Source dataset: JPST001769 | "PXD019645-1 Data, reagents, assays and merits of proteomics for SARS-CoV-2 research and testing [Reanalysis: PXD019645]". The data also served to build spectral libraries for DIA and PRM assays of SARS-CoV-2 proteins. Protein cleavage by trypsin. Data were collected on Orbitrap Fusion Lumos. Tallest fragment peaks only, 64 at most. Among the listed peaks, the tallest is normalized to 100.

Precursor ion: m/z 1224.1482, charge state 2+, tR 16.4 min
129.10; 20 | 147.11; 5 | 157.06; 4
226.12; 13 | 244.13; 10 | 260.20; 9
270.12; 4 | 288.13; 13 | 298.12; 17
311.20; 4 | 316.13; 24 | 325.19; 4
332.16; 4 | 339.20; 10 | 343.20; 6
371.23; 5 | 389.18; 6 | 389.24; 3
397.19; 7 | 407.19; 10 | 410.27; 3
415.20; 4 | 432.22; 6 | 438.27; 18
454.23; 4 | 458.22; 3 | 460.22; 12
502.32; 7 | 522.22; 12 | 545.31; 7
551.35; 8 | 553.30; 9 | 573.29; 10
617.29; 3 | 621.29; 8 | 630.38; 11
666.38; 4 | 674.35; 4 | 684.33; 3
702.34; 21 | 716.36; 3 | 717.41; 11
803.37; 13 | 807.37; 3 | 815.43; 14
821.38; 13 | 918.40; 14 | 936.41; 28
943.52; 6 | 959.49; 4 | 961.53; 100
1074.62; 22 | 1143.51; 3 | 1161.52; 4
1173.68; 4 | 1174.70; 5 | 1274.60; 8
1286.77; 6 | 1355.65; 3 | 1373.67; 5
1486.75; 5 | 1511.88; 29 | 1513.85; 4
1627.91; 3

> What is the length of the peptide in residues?
It has 22 residues.

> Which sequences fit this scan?
EWVDKYDPGALVIPFSGALELK
ID confidence: 0.99

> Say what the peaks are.
129.10 -> y1-18, 147.11 -> y1, 226.12 -> internal-PGA, 244.13 -> internal-DK, 260.20 -> y2, 288.13 -> a2, 298.12 -> b2-18, 316.13 -> b2, 332.16 -> internal-PFS, 339.20 -> internal-PGAL, 343.20 -> internal-VDK, 371.23 -> y3-18, 389.18 -> internal-PFSG, 389.24 -> y3, 397.19 -> b3-18, 407.19 -> internal-DKY, 415.20 -> b3, 438.27 -> internal-PGALV, 460.22 -> internal-PFSGA, 502.32 -> y4, 522.22 -> internal-DKYD, 551.35 -> internal-PGALVI, 630.38 -> y6, 717.41 -> y7, 803.37 -> b6-18, 821.38 -> b6, 918.40 -> b7-18, 936.41 -> b7, 943.52 -> y9-18, 961.53 -> y9, 1074.62 -> y10, 1143.51 -> b10-18, 1161.52 -> b10, 1173.68 -> y11, 1274.60 -> b11, 1286.77 -> y12, 1355.65 -> b12-18, 1373.67 -> b12, 1486.75 -> b13, 1511.88 -> y15

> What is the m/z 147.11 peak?
That's y1 at m/z 147.11, in other words the last residue (K), charge 1+.